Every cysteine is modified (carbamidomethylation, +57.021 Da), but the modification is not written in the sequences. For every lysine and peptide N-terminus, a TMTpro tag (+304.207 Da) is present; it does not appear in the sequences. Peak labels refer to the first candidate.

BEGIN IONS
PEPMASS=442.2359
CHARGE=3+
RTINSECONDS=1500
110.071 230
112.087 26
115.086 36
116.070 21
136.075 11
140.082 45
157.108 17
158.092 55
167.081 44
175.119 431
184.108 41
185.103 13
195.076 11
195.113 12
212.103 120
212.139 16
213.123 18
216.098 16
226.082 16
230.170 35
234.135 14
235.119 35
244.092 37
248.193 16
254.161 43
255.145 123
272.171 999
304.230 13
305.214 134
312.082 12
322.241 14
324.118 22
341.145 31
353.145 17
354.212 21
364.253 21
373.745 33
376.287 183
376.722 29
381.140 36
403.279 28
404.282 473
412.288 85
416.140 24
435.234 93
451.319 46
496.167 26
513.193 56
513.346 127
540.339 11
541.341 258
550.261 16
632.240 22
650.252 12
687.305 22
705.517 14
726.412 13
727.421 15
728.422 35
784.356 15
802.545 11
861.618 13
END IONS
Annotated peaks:
| m/z | ion |
|---|---|
| 175.12 | y1 +R |
| 272.17 | y2 +P |
| 687.31 | y6 |
| 784.36 | y7 +P |
| 404.28 | b1 +V |
| 541.34 | b2 +H |
| 376.72 | b4(2+) +PN |
| 157.11 | y1-18 |
| 158.09 | y1-17 |
| 254.16 | y2-18 |
| 255.15 | y2-17 |
| 376.29 | a1 |
| 513.35 | a2 |
| 184.11 | int(PN-28) |
| 212.10 | int(PN) |
| 216.10 | int(NE-28) |
| 226.08 | int(NE-18) |
| 235.12 | int(HP) |
| 244.09 | int(NE) |
| 341.15 | int(PNE) |
| 416.14 | int(NEGD) |
| 513.19 | int(PNEGD) |
| 110.07 | H immonium |
| 112.09 | R-17 immonium |
| 305.21 | cleaved tag |
Assignment: VHPNEGDPR [0.99]
Mods: only the fixed ones
Bonds covered: 6 of 8
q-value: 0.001
Protein match: E3 ubiquitin-protein ligase UBR2 (Ubr2, Q6WKZ8)
Protein's organism: Mus musculus

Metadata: The sample comes from Mus musculus. Recorded for this sample: material: chondrocytes; extract: total protein (unenriched); fraction: 03. The protease used was trypsin. Tandem mass spectra were obtained on Orbitrap Fusion Lumos.